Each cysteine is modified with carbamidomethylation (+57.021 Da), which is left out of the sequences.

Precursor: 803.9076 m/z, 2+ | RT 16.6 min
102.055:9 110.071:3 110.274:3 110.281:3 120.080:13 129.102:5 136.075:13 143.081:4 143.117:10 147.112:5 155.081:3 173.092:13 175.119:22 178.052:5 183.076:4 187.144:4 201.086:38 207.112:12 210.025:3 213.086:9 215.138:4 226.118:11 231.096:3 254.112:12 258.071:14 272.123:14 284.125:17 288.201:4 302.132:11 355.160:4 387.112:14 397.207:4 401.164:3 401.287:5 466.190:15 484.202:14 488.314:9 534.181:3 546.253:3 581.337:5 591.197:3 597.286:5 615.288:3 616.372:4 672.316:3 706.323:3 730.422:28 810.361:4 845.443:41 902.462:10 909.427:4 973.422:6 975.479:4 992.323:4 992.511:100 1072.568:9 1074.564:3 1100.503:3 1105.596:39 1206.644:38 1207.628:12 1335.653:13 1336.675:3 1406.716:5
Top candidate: EAAETLFDNQSLIR, probability 0.99
Modifications: none | Molecular formula: C69H111N19O25 | Precursor mass error: +0.5 ppm | Intensity explained: 69% | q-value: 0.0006 | Protein: Sacsin/Nov domain-containing protein (DDB_G0268848, Q55EK6) | Residues: 2556-2569 | Precursor neutral mass: 1605.801 Da | Residues the ladder does not order: E1-A2
Fragment annotation:
- 102.055: a1
- 120.080: imm. F
- 143.081: internal-AA
- 173.092: a2
- 175.119: y1
- 183.076: b2-H2O
- 187.144: internal-TL-CO
- 201.086: b2
- 213.086: internal-ET-H2O
- 215.138: internal-TL
- 231.096: internal-ET
- 254.112: b3-H2O
- 272.123: b3
- 284.125: internal-AET-H2O
- 288.201: y2
- 302.132: internal-AET
- 401.164: b4
- 401.287: y3
- 484.202: b5-H2O
- 488.314: y4
- 597.286: b6-H2O
- 615.288: b6
- 616.372: y5
- 730.422: y6
- 845.443: y7
- 973.422: b9-H2O
- 975.479: y8-NH3
- 992.511: y8
- 1105.596: y9
- 1206.644: y10
- 1406.716: y12

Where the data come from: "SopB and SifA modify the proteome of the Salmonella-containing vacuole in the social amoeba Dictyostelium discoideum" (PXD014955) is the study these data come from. Species in the dataset: Dictyostelium discoideum and Salmonella enterica subsp. enterica serovar Typhimurium str. 14028S. The study asks how the Salmonella Typhimurium effectors SopB and SifA remodel the Salmonella-containing vacuole in the amoeba Dictyostelium discoideum. Fractions enriched in the vacuoles were isolated from amoebae infected with wild-type, sopB or sifA bacteria and analysed by gel-fractionated shotgun proteomics. Cleaved with trypsin. MS2 spectra: HCD, acquired on Q Exactive.